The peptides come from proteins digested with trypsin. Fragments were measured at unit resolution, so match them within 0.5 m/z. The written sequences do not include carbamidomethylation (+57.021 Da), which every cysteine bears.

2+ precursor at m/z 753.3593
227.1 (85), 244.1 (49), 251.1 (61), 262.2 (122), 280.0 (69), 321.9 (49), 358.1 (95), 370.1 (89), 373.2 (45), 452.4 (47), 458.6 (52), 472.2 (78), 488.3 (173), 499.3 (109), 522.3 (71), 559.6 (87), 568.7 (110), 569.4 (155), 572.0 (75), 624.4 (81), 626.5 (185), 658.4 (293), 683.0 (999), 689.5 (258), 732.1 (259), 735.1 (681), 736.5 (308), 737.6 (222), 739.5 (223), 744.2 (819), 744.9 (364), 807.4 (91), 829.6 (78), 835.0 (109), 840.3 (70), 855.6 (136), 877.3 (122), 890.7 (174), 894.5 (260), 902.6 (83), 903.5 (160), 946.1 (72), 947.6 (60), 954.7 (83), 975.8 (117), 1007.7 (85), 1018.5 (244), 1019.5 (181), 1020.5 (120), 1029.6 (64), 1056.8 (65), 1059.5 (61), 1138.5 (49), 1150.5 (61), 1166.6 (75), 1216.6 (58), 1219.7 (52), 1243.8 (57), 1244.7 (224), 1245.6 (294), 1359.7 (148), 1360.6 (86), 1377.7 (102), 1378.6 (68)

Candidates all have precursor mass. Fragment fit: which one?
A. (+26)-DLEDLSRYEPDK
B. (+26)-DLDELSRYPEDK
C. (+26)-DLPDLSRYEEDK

B, (+26)-DLDELSRYPEDK.

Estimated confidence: highly likely, 85%
Assigned peaks:
  227.1 a(2)
  244.1 y(2)-H2O
  262.2 y(2)
  370.1 b(3)
  373.2 y(3)-H2O
  488.3 y(4)
  499.3 b(4)
  626.5 y(10)^2
  683.0 y(11)^2
  744.2 p-H2O^2
  807.4 y(6)
  855.6 b(7)
  877.3 y(7)-NH3
  894.5 y(7)
  1018.5 b(8)
  1019.5 b(8) 13C
  1216.6 a(10)
  1244.7 b(10)
  1359.7 b(11)
  1360.6 b(11) 13C